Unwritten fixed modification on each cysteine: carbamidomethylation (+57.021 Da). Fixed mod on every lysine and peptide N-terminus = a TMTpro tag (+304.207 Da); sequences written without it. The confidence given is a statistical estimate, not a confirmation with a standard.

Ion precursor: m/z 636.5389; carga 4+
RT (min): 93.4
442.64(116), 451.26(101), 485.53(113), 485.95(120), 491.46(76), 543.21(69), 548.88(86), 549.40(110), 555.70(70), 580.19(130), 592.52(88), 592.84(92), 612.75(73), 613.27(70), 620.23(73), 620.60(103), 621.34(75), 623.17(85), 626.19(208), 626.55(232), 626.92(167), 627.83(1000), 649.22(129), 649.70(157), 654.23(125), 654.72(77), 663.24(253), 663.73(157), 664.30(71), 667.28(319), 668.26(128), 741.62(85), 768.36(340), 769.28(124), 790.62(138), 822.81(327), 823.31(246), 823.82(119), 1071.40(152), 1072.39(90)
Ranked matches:
  HSFTMAMNTFGDMTSEEFR (high, 99%)
PTMs: only the fixed ones; Precursor mass error: +0.5 ppm; Explained intensity: 33%; Backbone bonds with an ion: 9 of 18; Observed mass: 2542.126 Da; Order not shown by the fragments: H1-M7, G11-D12, E17-R19
Fragment ions:
* 768.36 = y6
* 822.81 = b12++
* 667.28 = y5
* 663.24 = b9++
* 1071.40 = y9
* 580.19 = y4
* 668.26 = y5 M+1
* 769.28 = y6 M+1
* 451.26 = y3
* 1072.39 = y9 M+1
* 612.75 = b8++
* 555.70 = b7++

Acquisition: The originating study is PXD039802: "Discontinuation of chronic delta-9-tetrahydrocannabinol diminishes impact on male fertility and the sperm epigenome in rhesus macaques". The biological source of the sample is Macaca mulatta. Experimental condition: run type: fraction series; material: seminal fluid; mixed conditions: pre-THC, moderate THC, heavy THC and post-discontinuation samples plus pooled reference. Digestion enzyme: trypsin. Instrument | Orbitrap Fusion. Low-resolution MS/MS; allow 0.5 m/z on fragment masses.